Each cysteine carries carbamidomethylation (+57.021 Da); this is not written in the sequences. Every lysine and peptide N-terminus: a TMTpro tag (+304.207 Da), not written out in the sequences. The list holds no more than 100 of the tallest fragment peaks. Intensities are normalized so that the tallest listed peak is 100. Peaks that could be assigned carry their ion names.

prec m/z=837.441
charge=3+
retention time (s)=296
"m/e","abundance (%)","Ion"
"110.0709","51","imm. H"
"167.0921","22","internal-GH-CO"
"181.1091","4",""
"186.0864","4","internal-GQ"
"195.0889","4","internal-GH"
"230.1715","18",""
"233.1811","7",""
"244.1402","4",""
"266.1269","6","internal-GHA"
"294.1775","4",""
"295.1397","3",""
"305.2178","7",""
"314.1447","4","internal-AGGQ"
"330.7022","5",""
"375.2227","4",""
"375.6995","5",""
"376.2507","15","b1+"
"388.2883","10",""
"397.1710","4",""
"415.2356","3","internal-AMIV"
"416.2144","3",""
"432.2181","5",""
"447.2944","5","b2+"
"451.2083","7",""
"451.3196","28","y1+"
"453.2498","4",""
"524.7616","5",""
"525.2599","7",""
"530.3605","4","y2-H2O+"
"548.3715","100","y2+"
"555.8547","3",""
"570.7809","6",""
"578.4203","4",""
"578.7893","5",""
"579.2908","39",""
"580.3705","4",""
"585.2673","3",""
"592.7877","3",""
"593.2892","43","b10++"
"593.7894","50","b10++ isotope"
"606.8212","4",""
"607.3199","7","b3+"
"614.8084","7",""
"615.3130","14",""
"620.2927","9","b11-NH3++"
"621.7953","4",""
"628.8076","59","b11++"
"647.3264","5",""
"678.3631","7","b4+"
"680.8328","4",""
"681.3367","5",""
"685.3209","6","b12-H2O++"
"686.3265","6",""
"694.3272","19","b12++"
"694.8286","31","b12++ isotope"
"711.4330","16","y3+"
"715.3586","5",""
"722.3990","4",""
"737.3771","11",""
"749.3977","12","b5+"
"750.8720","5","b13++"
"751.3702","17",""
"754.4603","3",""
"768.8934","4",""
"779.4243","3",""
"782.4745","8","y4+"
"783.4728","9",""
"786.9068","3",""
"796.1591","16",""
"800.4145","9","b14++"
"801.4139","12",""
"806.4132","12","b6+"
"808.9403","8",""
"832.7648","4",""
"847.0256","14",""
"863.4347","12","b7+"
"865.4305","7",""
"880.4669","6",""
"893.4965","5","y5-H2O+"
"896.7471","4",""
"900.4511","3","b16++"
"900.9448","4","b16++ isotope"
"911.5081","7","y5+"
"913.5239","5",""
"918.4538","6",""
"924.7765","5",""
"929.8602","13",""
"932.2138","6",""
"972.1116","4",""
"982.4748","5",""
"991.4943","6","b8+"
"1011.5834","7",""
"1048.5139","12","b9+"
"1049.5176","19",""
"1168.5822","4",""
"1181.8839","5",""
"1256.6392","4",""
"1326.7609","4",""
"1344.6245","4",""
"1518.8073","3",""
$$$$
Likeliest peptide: AACAAGGQGHAMIVEAYPK
Chance of being right: 99%
PTMs: only the fixed ones; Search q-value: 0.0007; Observed mass: 2509.301 Da; Specificity: one end was not made by the enzyme

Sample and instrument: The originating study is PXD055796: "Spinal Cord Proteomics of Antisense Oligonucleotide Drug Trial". Organism(s): Homo sapiens. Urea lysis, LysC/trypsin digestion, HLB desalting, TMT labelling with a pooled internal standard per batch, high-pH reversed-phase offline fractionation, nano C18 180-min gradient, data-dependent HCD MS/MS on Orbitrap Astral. Enzyme: trypsin. Instrument = Orbitrap Astral; fragmentation = HCD.